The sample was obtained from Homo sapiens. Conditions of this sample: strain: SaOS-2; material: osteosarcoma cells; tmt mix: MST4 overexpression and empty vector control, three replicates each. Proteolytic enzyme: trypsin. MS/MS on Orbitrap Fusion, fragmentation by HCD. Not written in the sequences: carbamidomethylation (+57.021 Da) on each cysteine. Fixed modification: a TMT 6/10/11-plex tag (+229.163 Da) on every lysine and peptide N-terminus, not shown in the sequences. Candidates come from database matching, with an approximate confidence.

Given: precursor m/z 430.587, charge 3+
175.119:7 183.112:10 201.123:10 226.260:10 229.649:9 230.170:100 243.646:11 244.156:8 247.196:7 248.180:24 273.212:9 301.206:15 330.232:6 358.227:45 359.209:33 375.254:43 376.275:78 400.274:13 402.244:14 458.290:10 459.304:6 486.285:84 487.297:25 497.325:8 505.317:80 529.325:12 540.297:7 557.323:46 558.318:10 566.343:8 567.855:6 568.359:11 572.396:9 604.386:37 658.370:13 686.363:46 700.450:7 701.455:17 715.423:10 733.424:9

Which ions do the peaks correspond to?
376.275 [y1 +K]; 505.317 [y2 +E]; 604.386 [y3 +V]; 733.424 [y4 +E]; 358.227 [b1 +Q]; 486.285 [b2 +Q]; 557.323 [b3 +A]; 686.363 [b4 +E]; 244.156 [y2-H2O++]; 715.423 [y4-H2O]; 540.297 [b3-NH3]; 330.232 [a1]; 458.290 [a2]; 529.325 [a3]; 658.370 [a4]; 230.170 [intact tag]

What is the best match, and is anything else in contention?
* QQAEVEK 99%